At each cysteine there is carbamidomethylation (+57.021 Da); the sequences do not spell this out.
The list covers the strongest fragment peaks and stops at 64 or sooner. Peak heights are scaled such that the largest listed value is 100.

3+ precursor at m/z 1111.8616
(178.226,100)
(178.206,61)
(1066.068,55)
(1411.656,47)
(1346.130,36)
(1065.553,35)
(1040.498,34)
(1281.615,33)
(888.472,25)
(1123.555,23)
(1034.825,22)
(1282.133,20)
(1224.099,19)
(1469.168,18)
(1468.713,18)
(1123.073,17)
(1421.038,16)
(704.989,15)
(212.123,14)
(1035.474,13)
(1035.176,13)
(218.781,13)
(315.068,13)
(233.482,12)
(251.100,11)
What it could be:
- VDPSLMEDSDDGPSLPTK(gg)QNEEFRPFIR | strong, 90%
PTMs: a diglycine remnant of ubiquitin on K18
Formula: C143H221N39O51S
Calculated monoisotopic mass: 3332.5619 Da
Precursor mass error: +0.3 ppm
Bond coverage: 8 of 27
Protein match: Protein RER1 (RER1, O15258)
Protein's organism: Homo sapiens
Annotated peaks:
y13++	888.472
y26+++	1040.498
y17++	1065.553
y18++	1123.073
y20++	1224.099
y21++	1281.615
y22++	1346.130
y23++	1411.656

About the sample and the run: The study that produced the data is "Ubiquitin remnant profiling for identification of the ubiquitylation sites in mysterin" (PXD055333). The sample analysed here came from Homo sapiens. Experimental condition: strain: HEK293T; material: cells; genotype: mysterin wild type overexpression; extract: K-ε-GG ubiquitin remnant peptide enrichment. The digesting enzyme was trypsin. Fragmentation by HCD; spectra measured on Orbitrap Fusion Lumos.